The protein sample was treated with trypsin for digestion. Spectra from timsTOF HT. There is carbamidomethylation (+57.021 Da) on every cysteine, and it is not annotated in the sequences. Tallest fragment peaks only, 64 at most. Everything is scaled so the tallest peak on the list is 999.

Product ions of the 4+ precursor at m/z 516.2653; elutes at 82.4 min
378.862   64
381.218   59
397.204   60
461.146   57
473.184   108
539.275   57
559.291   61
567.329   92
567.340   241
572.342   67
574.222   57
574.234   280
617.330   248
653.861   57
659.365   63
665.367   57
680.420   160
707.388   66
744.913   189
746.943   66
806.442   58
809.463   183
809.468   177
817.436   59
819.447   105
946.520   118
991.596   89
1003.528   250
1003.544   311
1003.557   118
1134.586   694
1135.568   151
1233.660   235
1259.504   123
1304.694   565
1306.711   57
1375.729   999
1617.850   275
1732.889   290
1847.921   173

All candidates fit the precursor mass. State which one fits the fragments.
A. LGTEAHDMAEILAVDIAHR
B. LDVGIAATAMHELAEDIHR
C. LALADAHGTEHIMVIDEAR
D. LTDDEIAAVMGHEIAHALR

Choice D, LTDDEIAAVMGHEIAHALR. Ion matches (b and y): 0 for A, 0 for B, 1 for C and 16 for D.

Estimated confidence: firm
Fragment ions: 567.340 = y5 | 680.420 = y6 | 809.463 = y7 | 946.520 = y8 | 1003.544 = y9 | 1134.586 = y10 | 378.862 = y10(3+) | 1233.660 = y11 | 617.330 = y11(2+) | 1304.694 = y12 | 1375.729 = y13 | 744.913 = y14(2+) | 1617.850 = y15 | 1732.889 = y16 | 1847.921 = y17 | 574.234 = b5 | 559.291 = y10-NH3(2+)